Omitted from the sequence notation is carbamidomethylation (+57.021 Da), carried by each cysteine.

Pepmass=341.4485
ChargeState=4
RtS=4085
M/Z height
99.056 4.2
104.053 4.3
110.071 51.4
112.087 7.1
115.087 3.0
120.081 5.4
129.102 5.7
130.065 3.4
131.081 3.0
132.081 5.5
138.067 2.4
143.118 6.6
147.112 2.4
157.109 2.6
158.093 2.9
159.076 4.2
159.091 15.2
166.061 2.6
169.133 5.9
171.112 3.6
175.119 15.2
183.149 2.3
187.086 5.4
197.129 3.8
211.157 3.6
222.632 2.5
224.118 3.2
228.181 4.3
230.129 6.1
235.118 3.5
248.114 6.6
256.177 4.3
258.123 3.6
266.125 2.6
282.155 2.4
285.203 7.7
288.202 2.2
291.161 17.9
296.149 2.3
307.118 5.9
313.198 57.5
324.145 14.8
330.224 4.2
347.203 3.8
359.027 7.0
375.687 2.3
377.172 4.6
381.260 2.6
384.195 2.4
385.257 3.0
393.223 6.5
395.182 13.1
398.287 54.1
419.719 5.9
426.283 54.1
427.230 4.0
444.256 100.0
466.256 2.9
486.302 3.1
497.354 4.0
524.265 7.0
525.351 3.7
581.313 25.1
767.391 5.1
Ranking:
1. RVGIVAWHPTAR (high)
Modified residues: none | Molecular formula: C62H99N21O14 | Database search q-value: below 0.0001 | From protein: Coronin-1C (Coro1c, Q9WUM4)
Labelled peaks: [(110.071, "Imm-H"), (112.087, "Imm-R-NH3"), (120.081, "b2-NH3++"), (143.118, "int GI-CO"), (157.109, "y1-H2O"), (158.093, "y1-NH3"), (159.091, "Imm-W"), (171.112, "int GI"), (175.119, "y1"), (222.632, "y4++"), (228.181, "a2"), (230.129, "int AW-CO"), (235.118, "int HP"), (256.177, "b2"), (258.123, "int AW"), (282.155, "y5-H2O++"), (285.203, "a3"), (291.161, "y5++"), (296.149, "int WH-CO"), (313.198, "b3"), (324.145, "int WH"), (347.203, "y3"), (375.687, "y6-NH3++"), (395.182, "int AWH"), (398.287, "a4"), (419.719, "y7++"), (426.283, "b4"), (427.230, "y4-NH3"), (444.256, "y4"), (497.354, "a5"), (525.351, "b5"), (581.313, "y5"), (767.391, "y6")]

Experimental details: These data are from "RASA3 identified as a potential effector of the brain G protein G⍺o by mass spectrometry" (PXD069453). Derived from Mus musculus. Experimental condition: material: whole brain lysate immunoprecipitate; treatment: anti-Gαo IP, GTPγS; dose: 100 µM nucleotide; extract: gel plug in-gel tryptic digest. Proteolysis was carried out with trypsin. Precursors were fragmented using HCD; instrument: Q Exactive Plus.